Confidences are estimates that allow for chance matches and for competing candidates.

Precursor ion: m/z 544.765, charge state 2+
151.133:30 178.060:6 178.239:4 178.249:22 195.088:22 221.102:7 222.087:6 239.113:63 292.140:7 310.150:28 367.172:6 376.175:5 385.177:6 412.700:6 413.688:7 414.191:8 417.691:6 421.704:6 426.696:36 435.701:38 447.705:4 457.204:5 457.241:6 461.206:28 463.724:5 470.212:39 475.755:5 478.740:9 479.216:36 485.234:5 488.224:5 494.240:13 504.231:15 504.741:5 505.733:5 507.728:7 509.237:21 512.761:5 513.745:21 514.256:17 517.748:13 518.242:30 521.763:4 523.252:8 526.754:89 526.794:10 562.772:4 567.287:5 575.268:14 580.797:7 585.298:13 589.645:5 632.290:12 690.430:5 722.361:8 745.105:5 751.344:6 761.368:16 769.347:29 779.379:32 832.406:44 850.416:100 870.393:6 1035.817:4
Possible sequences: {"THAGHAGHTSL": "99%"}
Modified residues: none
Elemental formula: C45H69N17O15
Theoretical neutral mass: 1087.5159 Da
Backbone bonds with an ion: 10 of 10
Protein match: ATP-dependent RNA helicase DHX15 (DHX15, O43143)
Precursor neutral mass: 1087.515 Da
Residues the ladder does not order: none
Fragment ions:
457.241,y4
514.256,y5
585.298,y6
722.361,y7
779.379,y8
850.416,y9
494.240,y10²⁺
239.113,b2
310.150,b3
367.172,b4
504.231,b5
575.268,b6
632.290,b7
769.347,b8
385.177,b8²⁺
870.393,b9
435.701,b9²⁺
479.216,b10²⁺
567.287,y6-H2O
761.368,y8-H2O
832.406,y9-H2O
485.234,y10-H2O²⁺
221.102,b2-H2O
292.140,b3-H2O
751.344,b8-H2O
376.175,b8-H2O²⁺
426.696,b9-H2O²⁺
470.212,b10-H2O²⁺
195.088,int GH

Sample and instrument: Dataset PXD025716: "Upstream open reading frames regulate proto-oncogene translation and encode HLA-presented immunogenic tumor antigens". Biological source: Homo sapiens. Sample details: material: CD34-enriched hematopoietic progenitor cells from mobilized blood; clinical group: benign (no hematological malignancy); extract: HLA class I peptides (W6/32 immunoaffinity); method: nano-LC-MS/MS, Orbitrap Fusion Lumos, CID, positive. Digestion protocol: none (no protease). Precursor fragmentation: CID.